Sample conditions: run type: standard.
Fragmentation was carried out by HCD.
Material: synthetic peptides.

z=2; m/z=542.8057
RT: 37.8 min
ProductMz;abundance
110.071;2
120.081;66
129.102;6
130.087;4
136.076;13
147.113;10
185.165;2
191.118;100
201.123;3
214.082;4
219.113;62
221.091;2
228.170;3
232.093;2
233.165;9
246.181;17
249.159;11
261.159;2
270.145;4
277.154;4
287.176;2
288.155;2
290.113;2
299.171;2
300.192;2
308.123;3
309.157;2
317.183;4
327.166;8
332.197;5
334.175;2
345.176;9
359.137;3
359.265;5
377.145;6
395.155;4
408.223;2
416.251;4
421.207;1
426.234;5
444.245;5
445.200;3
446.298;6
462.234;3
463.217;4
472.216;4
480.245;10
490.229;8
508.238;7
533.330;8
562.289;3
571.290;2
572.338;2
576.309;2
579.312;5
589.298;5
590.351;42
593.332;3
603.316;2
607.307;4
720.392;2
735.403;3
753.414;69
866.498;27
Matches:
1. AFIYGSSLVK - 99%
Mods: none
Error: +0.4 ppm
Bonds covered: 8 of 9
Residues the ladder does not order: A1-F2
Fragment ions:
mz,ion
120.08,imm(F)
129.10,y_1-18
130.09,y_1-17
136.08,imm(Y)
147.11,y_1
191.12,a_2
201.12,int(SL)
214.08,int(GSS-18)
219.11,b_2
221.09,int(YG)
228.17,y_2-18
232.09,int(GSS)
233.17,int(FI-28)
246.18,y_2
249.16,int(IY-28)
261.16,int(FI)
270.15,int(SSL-18)
277.15,int(IY)
288.16,int(SSL)
290.11,int(YGS-18)
300.19,int(SLV)
308.12,int(YGS)
332.20,b_3
334.18,int(IYG)
345.18,int(GSSL)
359.27,y_3
395.16,int(YGSS)
421.21,int(IYGS)
446.30,y_4
533.33,y_5
572.34,y_6-18
590.35,y_6
735.40,y_7-18
753.41,y_7
866.50,y_8